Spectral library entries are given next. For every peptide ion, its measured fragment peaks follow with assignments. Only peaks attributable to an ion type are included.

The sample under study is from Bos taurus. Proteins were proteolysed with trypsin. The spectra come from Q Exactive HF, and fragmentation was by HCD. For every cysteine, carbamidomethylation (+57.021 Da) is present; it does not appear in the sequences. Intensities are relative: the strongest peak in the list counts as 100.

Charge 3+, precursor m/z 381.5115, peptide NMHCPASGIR
158.093   16.8 = y1-NH3; 175.119   67.4 = y1;
288.204   12.8 = y2; 345.225   29.7 = y3;
365.136   8.4 = b3-H2O; 383.148   11.2 = b3;
432.257   100.0 = y4; 543.182   33.8 = b4;
600.346   21.0 = y6
Match confidence: 99%

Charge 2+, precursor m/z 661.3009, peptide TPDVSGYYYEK
147.113   37.4 = y1; 171.113   44.7 = a2;
185.092   12.2 = internal-PD-CO; 187.108   21.6 = internal-VS;
199.108   30.5 = b2; 213.087   73.4 = internal-PD;
215.101   6.5 = internal-DV; 258.145   18.1 = y2-H2O;
276.156   16.7 = y2; 296.124   17.0 = b3-H2O;
312.154   26.2 = internal-PDV; 314.135   68.8 = b3;
385.207   22.9 = a4; 413.203   25.5 = b4;
439.218   32.7 = y3; 471.189   9.0 = internal-SGYY;
602.282   22.0 = y4; 610.774   28.8 = y10++;
765.351   7.8 = y5; 822.361   32.0 = y6;
909.397   100.0 = y7; 1008.467   44.1 = y8;
1123.493   57.6 = y9
Match confidence: 99%